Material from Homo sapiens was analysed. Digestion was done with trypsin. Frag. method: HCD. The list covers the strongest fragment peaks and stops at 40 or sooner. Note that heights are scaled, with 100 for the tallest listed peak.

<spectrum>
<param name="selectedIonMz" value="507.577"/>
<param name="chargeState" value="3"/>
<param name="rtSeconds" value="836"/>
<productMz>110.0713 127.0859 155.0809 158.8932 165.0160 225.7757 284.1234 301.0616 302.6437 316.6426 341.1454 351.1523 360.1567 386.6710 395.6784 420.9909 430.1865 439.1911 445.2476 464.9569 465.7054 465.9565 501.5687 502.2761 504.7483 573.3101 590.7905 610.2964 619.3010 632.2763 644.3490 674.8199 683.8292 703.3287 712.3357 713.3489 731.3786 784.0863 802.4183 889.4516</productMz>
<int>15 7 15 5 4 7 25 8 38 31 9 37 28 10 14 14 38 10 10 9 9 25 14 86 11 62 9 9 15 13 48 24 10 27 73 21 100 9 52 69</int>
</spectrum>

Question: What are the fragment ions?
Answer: 110.0713 = H immonium, 127.0859 = a_2, 155.0809 = b_2, 284.1234 = b_3, 316.6426 = b_7++, 341.1454 = b_4, 351.1523 = b_8-H2O++, 360.1567 = b_8++, 386.6710 = b_9-H2O++, 395.6784 = b_9++, 430.1865 = b_10-H2O++, 439.1911 = b_10++, 445.2476 = y_4, 465.7054 = b_11-H2O++, 501.5687 = precursor-H2O+++, 502.2761 = y_5, 504.7483 = y_11-H2O++, 573.3101 = y_6, 590.7905 = y_13++, 610.2964 = y_14-H2O++, 619.3010 = y_14++, 632.2763 = b_7, 644.3490 = y_7, 674.8199 = y_15-H2O++, 683.8292 = y_15++, 703.3287 = y_16-H2O++, 712.3357 = y_16++, 731.3786 = y_8, 802.4183 = y_9, 889.4516 = y_10

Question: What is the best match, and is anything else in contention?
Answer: PGEGPGHSASAAGAQAR (99%)